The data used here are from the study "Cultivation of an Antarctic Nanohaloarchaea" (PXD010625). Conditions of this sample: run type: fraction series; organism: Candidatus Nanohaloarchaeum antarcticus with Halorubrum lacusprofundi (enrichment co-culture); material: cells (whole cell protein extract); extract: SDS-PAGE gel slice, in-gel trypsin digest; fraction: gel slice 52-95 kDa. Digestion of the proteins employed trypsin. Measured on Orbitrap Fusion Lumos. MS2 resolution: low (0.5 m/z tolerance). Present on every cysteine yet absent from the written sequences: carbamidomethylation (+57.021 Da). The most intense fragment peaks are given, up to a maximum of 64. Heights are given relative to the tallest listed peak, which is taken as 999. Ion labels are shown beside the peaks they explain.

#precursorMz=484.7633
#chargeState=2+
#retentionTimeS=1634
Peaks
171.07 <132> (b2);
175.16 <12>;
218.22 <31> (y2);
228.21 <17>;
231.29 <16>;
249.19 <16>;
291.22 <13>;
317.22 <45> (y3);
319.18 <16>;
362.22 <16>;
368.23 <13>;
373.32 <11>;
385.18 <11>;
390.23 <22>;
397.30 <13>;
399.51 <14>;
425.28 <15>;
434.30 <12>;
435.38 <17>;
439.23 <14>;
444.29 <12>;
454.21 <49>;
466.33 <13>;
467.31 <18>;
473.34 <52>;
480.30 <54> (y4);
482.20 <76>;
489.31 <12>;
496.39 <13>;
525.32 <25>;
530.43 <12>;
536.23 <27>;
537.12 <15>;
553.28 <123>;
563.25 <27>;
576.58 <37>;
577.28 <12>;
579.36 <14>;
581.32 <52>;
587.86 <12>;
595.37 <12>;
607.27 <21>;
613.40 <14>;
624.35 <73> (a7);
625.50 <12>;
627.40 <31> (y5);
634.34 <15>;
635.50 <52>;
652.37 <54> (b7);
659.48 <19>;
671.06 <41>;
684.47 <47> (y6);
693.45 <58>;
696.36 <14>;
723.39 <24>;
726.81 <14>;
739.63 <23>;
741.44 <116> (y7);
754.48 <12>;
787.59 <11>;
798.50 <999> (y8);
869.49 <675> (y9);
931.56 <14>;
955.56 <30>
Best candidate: VAGGGFYVAK - very strong, 99%
Modified residues: none
Formula: C46H69N11O12
Precursor error: -0.7 ppm
Intensity explained: 65%